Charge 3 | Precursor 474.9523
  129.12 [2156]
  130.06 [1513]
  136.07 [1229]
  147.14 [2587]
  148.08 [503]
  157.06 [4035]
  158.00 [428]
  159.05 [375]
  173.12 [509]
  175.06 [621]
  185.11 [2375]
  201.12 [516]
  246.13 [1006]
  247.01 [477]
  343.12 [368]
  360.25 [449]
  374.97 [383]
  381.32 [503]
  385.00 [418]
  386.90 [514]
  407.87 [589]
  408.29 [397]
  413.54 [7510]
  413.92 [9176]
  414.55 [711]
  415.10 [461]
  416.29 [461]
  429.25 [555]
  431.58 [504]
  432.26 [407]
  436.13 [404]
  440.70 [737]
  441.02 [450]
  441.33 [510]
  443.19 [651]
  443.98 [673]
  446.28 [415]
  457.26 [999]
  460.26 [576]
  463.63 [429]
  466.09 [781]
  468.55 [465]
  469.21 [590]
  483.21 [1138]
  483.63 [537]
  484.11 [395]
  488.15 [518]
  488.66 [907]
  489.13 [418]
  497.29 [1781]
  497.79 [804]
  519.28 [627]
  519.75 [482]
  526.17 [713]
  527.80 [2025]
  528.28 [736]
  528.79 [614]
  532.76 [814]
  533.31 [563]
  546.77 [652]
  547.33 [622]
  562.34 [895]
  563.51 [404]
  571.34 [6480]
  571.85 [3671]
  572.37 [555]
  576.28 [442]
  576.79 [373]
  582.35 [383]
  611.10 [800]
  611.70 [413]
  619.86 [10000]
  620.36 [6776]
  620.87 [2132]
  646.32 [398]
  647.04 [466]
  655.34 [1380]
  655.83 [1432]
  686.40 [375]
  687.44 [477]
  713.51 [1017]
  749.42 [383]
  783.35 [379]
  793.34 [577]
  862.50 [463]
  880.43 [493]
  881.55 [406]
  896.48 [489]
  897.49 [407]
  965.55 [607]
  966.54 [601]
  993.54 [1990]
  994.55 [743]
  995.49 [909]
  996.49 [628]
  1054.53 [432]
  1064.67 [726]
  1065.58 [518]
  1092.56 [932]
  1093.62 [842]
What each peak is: {"619.86": "y12^2", "413.92": "y12^3", "571.34": "y11^2", "157.06": "a2", "147.14": "y1", "185.11": "b2", "129.12": "y1-18", "527.80": "y10^2", "497.29": "b5", "655.83": "y13^2", "713.51": "y7", "246.13": "y2", "562.34": "y11-18^2", "532.76": "b11^2", "611.10": "y12-18^2", "1064.67": "b11", "429.25": "y4-17", "1065.58": "b11+i", "446.28": "y4"}
Call: LAPSQGRPGLSLVK [99%]
Calculated monoisotopic mass: 1421.8354 Da; Error: -0.3 ppm; Explained intensity: 42%; Bond coverage: 10 of 13; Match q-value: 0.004; Protein's organism: Homo sapiens; Precursor neutral mass: 1421.835 Da; Termini: one end was not made by the enzyme

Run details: Source organism: Homo sapiens. Recorded for this sample: clinical group: ovarian surgery patients. Digestion protease: trypsin. Spectra from Orbitrap Eclipse, fragmentation method HCD. Expect fragment mass errors of up to 0.5 m/z.